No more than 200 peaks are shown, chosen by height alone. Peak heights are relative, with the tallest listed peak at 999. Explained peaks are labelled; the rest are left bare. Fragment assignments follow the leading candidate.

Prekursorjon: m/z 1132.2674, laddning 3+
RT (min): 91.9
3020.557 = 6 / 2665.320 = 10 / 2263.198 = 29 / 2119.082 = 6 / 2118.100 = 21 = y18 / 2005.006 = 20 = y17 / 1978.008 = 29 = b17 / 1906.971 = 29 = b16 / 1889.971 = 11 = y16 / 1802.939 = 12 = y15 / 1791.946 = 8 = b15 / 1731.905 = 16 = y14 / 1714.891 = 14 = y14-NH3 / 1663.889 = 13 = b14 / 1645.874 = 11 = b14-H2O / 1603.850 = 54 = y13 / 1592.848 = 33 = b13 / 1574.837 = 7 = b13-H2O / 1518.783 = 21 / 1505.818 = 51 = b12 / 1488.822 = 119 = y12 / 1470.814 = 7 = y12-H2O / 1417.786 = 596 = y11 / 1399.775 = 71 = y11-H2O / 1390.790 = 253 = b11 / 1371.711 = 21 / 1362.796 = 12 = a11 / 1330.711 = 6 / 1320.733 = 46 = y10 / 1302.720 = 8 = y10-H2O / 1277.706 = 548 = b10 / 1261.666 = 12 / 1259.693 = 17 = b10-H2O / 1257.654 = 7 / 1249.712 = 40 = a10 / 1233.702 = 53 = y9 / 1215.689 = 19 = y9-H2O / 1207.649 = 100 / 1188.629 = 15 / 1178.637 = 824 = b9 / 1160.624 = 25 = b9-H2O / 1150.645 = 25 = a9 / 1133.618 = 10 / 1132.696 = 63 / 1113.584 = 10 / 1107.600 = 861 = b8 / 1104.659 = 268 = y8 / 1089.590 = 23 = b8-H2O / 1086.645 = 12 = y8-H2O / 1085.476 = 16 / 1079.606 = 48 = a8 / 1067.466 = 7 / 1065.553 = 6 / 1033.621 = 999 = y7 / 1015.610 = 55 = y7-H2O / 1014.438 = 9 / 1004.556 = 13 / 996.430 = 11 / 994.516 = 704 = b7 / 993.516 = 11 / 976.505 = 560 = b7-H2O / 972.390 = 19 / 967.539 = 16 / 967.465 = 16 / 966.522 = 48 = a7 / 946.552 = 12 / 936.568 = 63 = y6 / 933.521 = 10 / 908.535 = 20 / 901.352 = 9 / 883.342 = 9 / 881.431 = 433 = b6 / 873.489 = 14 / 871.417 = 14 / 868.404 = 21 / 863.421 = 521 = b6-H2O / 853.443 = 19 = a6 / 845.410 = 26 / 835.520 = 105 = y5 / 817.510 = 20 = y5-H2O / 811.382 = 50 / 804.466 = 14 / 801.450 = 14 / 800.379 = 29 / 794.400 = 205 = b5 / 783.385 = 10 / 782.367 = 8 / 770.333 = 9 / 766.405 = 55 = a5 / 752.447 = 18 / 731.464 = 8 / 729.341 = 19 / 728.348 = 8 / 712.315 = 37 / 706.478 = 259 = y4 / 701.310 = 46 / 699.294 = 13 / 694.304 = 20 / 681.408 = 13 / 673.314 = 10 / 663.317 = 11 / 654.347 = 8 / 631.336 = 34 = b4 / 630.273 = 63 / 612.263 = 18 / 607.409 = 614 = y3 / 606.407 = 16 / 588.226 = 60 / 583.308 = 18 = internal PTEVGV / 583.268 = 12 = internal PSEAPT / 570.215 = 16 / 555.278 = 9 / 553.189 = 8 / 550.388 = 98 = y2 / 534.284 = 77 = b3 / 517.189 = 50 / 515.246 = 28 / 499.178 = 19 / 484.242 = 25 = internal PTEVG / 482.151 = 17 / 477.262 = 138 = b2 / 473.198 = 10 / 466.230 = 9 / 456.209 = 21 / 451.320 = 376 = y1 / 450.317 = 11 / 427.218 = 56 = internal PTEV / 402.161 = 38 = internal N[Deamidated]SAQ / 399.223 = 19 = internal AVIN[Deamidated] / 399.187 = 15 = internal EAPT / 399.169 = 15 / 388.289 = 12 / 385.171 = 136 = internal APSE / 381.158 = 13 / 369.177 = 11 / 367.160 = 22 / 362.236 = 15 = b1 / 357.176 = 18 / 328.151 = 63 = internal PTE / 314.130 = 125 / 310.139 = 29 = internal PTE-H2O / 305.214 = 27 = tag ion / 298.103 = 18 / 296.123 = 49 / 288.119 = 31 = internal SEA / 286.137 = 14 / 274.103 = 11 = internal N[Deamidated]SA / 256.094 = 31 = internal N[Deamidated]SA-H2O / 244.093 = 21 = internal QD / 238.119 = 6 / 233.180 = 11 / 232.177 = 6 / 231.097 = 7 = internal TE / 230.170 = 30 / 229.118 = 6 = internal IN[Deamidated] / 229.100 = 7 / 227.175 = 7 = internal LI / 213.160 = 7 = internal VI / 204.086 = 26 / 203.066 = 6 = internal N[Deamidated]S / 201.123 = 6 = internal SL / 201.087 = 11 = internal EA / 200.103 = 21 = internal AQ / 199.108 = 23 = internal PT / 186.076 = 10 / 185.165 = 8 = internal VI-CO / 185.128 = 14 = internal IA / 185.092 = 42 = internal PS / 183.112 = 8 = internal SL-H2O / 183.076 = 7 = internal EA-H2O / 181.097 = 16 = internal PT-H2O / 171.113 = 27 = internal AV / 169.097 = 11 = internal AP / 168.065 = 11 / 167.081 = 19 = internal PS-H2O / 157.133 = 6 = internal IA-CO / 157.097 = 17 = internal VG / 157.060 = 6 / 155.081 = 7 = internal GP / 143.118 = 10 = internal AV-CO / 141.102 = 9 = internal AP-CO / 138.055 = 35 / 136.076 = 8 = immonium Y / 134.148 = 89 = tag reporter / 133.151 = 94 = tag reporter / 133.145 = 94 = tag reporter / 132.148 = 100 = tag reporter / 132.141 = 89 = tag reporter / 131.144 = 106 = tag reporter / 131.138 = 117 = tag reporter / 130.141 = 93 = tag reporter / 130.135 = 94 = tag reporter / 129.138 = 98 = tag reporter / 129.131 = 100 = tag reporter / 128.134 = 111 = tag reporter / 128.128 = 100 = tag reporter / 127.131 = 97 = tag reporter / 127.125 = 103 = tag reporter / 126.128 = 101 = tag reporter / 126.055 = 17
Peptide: [TMTpro]-GDGPYSLIAVIN[Deamidated]SAQDAPSEAPTEVGVK[TMTpro], probability 99%
Modified residues: a TMTpro tag on the N-terminus, deamidation on N12 and a TMTpro tag on K28
Chemical formula: C137[13C]14H242N32[15N]4O51
Monoisotopic mass: 3393.7801 Da
Mass error: +0.1 ppm
Source protein: Contactin-1 (Cntn1, Q63198)
Residues: 793-820
Organism: Rattus norvegicus

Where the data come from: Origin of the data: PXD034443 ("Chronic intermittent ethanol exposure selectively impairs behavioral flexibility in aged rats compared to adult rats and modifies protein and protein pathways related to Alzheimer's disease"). Sample: Rattus norvegicus. Experimental condition: material: hippocampus; time: young adult (8 weeks old at start); tmt mix: ethanol gavage and water gavage rats; fraction: 20. Digestion enzyme: trypsin. Analysis was carried out on Q Exactive HF.